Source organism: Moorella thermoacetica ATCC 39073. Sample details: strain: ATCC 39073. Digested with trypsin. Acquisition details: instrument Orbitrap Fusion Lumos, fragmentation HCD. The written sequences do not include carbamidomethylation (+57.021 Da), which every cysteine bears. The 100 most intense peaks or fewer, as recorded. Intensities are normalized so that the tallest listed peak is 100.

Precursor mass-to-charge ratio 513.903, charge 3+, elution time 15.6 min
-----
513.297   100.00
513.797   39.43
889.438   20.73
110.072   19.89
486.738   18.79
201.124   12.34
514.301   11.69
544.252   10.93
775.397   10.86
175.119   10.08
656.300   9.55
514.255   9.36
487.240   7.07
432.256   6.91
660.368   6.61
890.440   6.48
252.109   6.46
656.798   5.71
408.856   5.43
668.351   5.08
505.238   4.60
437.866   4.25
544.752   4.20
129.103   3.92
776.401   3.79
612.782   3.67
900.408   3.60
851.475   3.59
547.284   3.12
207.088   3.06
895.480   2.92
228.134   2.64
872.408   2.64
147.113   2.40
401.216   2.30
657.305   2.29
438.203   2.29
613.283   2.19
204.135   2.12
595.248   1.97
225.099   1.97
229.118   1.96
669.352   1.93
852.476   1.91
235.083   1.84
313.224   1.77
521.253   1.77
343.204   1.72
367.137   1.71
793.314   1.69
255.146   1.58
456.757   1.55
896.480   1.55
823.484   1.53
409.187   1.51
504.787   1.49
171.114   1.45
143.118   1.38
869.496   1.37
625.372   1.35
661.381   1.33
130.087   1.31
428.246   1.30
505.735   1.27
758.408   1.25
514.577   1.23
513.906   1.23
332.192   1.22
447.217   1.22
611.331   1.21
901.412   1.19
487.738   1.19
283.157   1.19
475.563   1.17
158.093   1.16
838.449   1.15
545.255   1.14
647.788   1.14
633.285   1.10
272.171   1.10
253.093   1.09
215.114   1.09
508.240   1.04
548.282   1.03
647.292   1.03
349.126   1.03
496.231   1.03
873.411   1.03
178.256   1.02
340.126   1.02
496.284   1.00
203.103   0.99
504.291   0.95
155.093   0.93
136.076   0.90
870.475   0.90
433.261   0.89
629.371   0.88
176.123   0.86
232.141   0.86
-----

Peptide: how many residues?
13 residues.

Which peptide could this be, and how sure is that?
DLSHN[Deamidated]CRPSEAPR
Assignment confidence: 99%

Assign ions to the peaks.
H immonium = 110.072, y(8)(2+) = 486.738, a(2) = 201.124, y(9)(2+) = 544.252, y(1) = 175.119, y(11)(2+) = 656.300, y(8)(2+)+i = 487.240, y(11)(2+)+i = 656.798, y(10)(3+) = 408.856, y(11)(3+) = 437.866, y(9)(2+)+i = 544.752, y(10)(2+) = 612.782, y(11)(2+)+2i = 657.305, y(11)(3+)+i = 438.203, y(10)(2+)+i = 613.283, b(2) = 229.118, y(3) = 343.204, y(2)-NH3 = 255.146, y(10)(3+)+i = 409.187, prec(3+) = 513.906, y(8)(2+)+2i = 487.738, y(12)(3+) = 475.563, y(1)-NH3 = 158.093, y(9)(2+)+2i = 545.255, y(11)-NH3(2+) = 647.788, y(2) = 272.171, y(11)-H2O(2+) = 647.292, int(SHN[Deamidated]) = 340.126, y(1)+i = 176.123